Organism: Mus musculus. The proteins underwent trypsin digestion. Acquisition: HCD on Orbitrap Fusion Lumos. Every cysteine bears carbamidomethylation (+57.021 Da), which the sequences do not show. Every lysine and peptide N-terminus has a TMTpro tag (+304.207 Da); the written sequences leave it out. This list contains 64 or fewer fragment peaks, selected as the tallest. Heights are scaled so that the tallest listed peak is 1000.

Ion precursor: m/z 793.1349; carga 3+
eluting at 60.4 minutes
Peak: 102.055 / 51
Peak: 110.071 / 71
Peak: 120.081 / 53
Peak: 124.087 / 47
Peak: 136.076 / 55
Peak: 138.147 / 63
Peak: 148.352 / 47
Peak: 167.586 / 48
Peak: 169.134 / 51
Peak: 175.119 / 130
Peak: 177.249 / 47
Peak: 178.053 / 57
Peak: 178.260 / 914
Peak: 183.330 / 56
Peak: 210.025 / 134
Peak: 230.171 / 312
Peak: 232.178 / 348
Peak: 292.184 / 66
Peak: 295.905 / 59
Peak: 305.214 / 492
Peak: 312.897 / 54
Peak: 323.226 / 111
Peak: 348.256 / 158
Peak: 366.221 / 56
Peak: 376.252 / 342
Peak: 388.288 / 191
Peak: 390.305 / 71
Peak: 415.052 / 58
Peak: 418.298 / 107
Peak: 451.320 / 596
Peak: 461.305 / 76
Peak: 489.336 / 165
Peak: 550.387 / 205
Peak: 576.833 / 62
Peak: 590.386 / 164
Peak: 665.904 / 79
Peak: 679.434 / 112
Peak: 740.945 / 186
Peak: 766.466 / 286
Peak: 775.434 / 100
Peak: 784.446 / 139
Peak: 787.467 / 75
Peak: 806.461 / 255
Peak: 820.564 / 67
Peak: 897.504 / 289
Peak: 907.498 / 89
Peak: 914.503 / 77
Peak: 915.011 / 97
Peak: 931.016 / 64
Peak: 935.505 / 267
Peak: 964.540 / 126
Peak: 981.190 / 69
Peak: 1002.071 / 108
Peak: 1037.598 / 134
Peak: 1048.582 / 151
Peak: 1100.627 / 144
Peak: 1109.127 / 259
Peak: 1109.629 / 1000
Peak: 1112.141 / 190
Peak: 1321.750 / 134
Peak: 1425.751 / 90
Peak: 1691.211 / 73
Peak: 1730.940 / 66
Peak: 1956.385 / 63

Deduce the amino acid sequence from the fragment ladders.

Neutral mass 2376.383 Da (precursor m/z 793.1349, 3+).

y series, read from the C-terminus, beginning at water plus a proton (19.018):
y1 451.320: +432.302 = K(+304.21)
y2 550.387: +99.067 = V
y3 679.434: +129.047 = E
y4 766.466: +87.032 = S
y5 897.504: +131.038 = M
The whole peptide (MH+) lies 1479.89 above the last y ion, matching an unassigned stretch

b series | from N-terminus | start H+ (1.007):
b1 376.252: +375.245 = A with the terminal +304.21
b2 489.336: +113.084 = L/I
b3 590.386: +101.050 = T
b5 806.461: +216.075 = a gap that could be D + T, or E + S
b6 935.505: +129.044 = E
b7 1048.582: +113.077 = L/I

The complement of y 897.504 lies 432.31 from b 1048.582: K(+304.21)

What the steps support is ALT<gap 216.075>ELKMSEVK; they leave the rest open. L is written for L/I.

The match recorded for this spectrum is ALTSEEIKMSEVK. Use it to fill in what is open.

216.075: SE, 216.075 by calculation
The peptide's calculated mass is 2376.376 Da.

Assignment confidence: almost certain, 99%
Peak identities:
451.32	y1
550.39	y2
679.43	y3
766.47	y4
897.50	y5
376.25	b1
489.34	b2
590.39	b3
806.46	b5
935.51	b6
1048.58	b7
740.95	b8(2+)
914.50	b11(2+)
348.26	a1
787.47	precursor-17(3+)
102.06	immonium E
305.21	whole tag
915.01	b11(2+) 13C